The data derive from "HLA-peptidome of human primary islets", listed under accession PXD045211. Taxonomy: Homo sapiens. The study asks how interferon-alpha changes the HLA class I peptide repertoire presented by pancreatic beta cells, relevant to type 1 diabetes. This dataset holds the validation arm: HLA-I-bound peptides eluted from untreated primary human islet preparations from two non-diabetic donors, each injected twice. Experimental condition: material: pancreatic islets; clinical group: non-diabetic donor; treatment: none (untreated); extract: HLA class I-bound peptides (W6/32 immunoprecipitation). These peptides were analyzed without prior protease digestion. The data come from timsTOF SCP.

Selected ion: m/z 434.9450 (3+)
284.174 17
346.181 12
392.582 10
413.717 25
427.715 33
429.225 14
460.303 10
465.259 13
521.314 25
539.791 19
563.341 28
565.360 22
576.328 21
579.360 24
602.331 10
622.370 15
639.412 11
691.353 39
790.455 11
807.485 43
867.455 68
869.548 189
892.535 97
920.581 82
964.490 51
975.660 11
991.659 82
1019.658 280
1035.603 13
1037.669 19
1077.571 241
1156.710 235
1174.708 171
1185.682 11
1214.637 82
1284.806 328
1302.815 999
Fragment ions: 284.174 (y2 +HK), 460.303 (y8²⁺), 807.485 (b7), 920.581 (b8 +I), 1019.658 (b9 +V), 1156.710 (b10 +H), 565.360 (y10-NH3²⁺), 563.341 (b5-NH3), 790.455 (b7-NH3), 991.659 (a9), 1302.815 (p)
Best candidate: RARPVINIVHK
Match confidence: very high
Modified residues: none
Theoretical neutral mass: 1301.8044 Da
Precursor error: +6.7 ppm
Matched intensity: 54%
Backbone bonds with an ion: 5 of 10
Protein's organism: Homo sapiens
Neutral mass: 1301.813 Da
Stretches of unproven order: R1-R3, P4-N7